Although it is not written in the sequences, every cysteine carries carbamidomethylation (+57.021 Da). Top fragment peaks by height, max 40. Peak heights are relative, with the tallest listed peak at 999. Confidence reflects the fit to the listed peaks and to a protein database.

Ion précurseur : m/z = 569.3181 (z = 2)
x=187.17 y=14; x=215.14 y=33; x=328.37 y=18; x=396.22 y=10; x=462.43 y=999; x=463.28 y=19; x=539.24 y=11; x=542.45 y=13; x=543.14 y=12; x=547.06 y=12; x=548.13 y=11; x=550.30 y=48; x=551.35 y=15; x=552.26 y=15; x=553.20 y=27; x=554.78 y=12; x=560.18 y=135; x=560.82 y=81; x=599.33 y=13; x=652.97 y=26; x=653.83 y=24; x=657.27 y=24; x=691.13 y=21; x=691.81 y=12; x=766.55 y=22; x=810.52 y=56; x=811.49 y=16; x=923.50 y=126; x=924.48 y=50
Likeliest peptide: LTPQVFSAFK (0.60) / another sequence or form (0.40)
Precursor neutral mass: 1136.622 Da
Peak annotations:
923.50,y8
462.43,y8++
215.14,b2
560.18,precursor-H2O++
924.48,y8 M+1

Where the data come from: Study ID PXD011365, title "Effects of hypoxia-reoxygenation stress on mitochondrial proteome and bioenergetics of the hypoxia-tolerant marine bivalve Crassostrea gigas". Organism: Magallana gigas. The protein sample was treated with trypsin for digestion. Low-resolution MS/MS; allow 0.5 m/z on fragment masses.